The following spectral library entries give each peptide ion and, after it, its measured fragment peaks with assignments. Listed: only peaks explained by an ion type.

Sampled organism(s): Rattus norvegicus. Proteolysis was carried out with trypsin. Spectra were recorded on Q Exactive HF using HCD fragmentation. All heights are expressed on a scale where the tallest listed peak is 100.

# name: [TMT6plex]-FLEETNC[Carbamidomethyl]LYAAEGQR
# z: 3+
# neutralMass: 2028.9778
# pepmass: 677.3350
m/z	intensidad %	asignación
102.055	9	imm E
120.081	16	imm F
133.043	28	imm C(cam)
136.076	40	imm Y
175.119	18	y1
230.170	52	intact tag
360.200	32	y3
377.237	11	b1
489.242	18	y4
490.324	17	b2
560.279	47	y5
619.367	27	b3
631.317	76	y6
748.411	50	b4
794.380	100	y7
831.441	11	b5-H2O
849.455	25	b5
907.464	28	y8
963.500	21	b6
1123.531	23	b7
1236.609	7	b8
$$$$
Estimated confidence: near certain, 99%

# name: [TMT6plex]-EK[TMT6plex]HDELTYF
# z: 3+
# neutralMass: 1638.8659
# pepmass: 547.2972
m/z	intensidad %	asignación
102.056	2	imm E
110.072	4	imm H
120.081	40	imm F
136.076	100	imm Y
166.086	31	y1
230.171	25	intact tag
237.124	12	int(TY-CO)
265.119	4	int(TY)
329.150	13	y2
358.741	2	b2(2+)
359.215	2	b1
378.204	2	int(LTY)
427.270	7	b3(2+)
484.784	37	b4(2+)
549.304	57	b5(2+)
605.847	26	b6(2+)
647.365	49	b7-H2O(2+)
656.370	18	b7(2+)
$$$$
Estimated confidence: near certain, 99%

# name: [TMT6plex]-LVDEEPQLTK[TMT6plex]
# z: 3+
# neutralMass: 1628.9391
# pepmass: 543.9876
m/z	intensidad %	asignación
101.071	8	imm Q
102.055	29	imm E
230.171	72	intact tag
315.260	7	a1
343.255	25	b1
376.276	100	y1
399.751	14	y5-NH3(2+)
408.265	17	y5(2+)
442.325	18	b2
477.325	79	y2
557.352	36	b3
572.396	7	y3-H2O
590.409	60	y3
658.400	7	a4
686.393	44	b4
701.448	11	y4-NH3
787.440	23	a5
815.432	78	b5
1040.553	8	b7
$$$$
Estimated confidence: near certain, 99%

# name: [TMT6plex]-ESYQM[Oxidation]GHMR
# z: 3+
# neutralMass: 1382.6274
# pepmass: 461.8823
m/z	intensidad %	asignación
101.072	16	imm Q
102.056	6	imm E
110.072	62	imm H
112.088	26	imm R-NH3
136.076	45	imm Y
158.093	34	y1-NH3
175.119	100	y1
230.171	43	intact tag
306.159	8	y2
331.218	10	a1
359.215	24	b1
418.245	5	a2
440.549	8	precursor-CH4SO(3+)
443.218	6	y3
446.246	35	b2
500.239	21	y4
581.312	8	a3
583.278	15	y5-CH4SO
591.302	39	b3-H2O
609.311	25	b3
647.274	5	y5
737.365	7	b4
$$$$
Estimated confidence: near certain, 99%